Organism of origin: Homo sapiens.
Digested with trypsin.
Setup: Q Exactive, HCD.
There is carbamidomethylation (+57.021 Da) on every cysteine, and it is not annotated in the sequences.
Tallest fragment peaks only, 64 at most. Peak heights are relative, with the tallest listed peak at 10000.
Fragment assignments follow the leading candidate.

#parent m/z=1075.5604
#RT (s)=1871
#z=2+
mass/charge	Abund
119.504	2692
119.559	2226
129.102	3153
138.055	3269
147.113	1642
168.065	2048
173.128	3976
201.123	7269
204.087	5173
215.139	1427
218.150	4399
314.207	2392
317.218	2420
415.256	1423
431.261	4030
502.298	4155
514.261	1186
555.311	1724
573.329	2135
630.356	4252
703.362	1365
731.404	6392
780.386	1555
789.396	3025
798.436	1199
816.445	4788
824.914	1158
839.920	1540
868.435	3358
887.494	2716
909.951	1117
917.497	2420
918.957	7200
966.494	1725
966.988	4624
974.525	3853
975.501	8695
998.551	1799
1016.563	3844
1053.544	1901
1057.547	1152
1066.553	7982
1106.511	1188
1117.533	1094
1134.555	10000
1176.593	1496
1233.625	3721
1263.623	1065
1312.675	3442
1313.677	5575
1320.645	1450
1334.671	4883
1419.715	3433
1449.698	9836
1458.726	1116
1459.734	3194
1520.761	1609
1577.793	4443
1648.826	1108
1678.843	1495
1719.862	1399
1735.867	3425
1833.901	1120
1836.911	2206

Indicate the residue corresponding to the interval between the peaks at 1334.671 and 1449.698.
Gap: 115.027 | Match: aspartate (D) | Residue mass: 115.027

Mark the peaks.
y1 +K: 147.113
y2 +A: 218.150
y3 +V: 317.218
y4 +N: 431.261
y5 +A: 502.298
y7 +GA: 630.356
y8 +T: 731.404
y10 +GV: 887.494
y11 +S: 974.525
y12 +C: 1134.555
y13 +V: 1233.625
y14 +T: 1334.671
y15 +D: 1449.698
y17 +TK: 1678.843
y17²⁺: 839.920
y18 +G: 1735.867
y18²⁺: 868.435
y19 +T: 1836.911
y19²⁺: 918.957
y20²⁺ +L: 975.501
b2 +TV: 201.123
b3 +L: 314.207
b4 +T: 415.256
b6 +GT: 573.329
b8 +KD: 816.445
b9 +T: 917.497
b10 +V: 1016.563
b11 +C: 1176.593
b12 +S: 1263.623
b13 +G: 1320.645
b14 +V: 1419.715
b15 +T: 1520.761
b16 +G: 1577.793
b16²⁺: 789.396
b17 +A: 1648.826
b17²⁺: 824.914
b18 +A: 1719.862
b19 +N: 1833.901
b20²⁺ +V: 966.988
y1-H2O: 129.102
y12-NH3: 1117.533
y19-H2O²⁺: 909.951
y20-H2O²⁺: 966.494
b6-H2O: 555.311
b8-H2O: 798.436
b10-H2O: 998.551
b16-H2O²⁺: 780.386
a2: 173.128
parent-H2O²⁺: 1066.553
LT internal: 215.139

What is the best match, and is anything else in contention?
TVLTGTKDTVCSGVTGAANVAK 99%

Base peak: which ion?
m/z 1134.555 is identified as y12, representing the last 12 residues (CSGVTGAANVAK), charge 1+.